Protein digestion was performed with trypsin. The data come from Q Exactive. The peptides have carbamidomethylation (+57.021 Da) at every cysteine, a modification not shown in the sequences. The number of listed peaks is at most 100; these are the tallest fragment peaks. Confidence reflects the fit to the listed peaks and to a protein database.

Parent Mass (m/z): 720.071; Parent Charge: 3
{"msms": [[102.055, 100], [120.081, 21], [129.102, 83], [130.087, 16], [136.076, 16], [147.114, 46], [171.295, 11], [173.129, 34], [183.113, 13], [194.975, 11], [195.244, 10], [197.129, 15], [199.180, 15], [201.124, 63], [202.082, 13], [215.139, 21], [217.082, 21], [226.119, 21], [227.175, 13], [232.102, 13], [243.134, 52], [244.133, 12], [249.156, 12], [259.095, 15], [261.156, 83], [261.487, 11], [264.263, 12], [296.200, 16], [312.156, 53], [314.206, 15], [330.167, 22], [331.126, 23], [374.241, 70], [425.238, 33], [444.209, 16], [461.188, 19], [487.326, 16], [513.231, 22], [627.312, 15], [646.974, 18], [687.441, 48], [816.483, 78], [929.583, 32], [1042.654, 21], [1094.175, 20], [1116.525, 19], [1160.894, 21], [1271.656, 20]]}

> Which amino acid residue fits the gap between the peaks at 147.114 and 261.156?
A difference of 114.042 is observed; it matches asparagine (N), residue mass 114.043.

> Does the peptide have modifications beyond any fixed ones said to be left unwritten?
None.

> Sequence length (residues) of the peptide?
19 residues.

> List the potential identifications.
ISISNELTEEIIESLILNK (almost certain)

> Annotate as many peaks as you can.
102.055 → Imm-E
129.102 → y1-H2O
130.087 → y1-NH3
147.114 → y1
173.129 → a2
183.113 → b2-H2O
197.129 → int(LT-H2O)
199.180 → int(II-CO)
201.124 → b2
202.082 → int(SN)
215.139 → int(LT)
217.082 → int(ES)
227.175 → int(II)
243.134 → int(EL)
244.133 → y2-NH3
259.095 → int(EE)
261.156 → y2
296.200 → b3-H2O
312.156 → int(IES-H2O)
314.206 → b3
330.167 → int(IES)
331.126 → int(SNE)
374.241 → y3
444.209 → int(ISNE)
487.326 → y4
687.441 → y6
816.483 → y7
1042.654 → y9

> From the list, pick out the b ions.
b2 and b3.

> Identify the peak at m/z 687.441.
The ion at m/z 687.441 is y6, corresponding to the last 6 residues (SLILNK), charge 1+.